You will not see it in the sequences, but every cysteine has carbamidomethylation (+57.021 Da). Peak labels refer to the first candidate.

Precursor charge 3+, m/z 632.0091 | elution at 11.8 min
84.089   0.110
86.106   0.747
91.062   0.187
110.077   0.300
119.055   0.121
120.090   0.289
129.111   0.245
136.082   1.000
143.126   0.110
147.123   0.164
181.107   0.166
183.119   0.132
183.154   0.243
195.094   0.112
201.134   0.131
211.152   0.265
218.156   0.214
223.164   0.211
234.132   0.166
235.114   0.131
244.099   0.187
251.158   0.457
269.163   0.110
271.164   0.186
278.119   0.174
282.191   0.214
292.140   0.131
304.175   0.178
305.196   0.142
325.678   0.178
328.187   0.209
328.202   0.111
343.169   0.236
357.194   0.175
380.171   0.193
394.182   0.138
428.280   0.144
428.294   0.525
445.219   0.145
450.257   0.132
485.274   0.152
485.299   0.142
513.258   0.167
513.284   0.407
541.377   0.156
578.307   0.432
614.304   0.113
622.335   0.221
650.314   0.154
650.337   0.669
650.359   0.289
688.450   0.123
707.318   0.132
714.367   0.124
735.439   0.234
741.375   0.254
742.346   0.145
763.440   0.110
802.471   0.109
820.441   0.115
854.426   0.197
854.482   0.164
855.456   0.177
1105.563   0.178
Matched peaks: 513.284 is b4; 650.337 is b5; 325.678 is b5²⁺; 1105.563 is b9; 650.359 is b11-H2O²⁺
Best match: NRLEHIVQDIVLDMAK (weak)
Neutral mass: 1893.005 Da

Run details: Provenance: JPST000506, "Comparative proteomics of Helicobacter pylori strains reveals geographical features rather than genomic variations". Experimental condition: organism: Helicobacter pylori. The proteins had been digested by trypsin.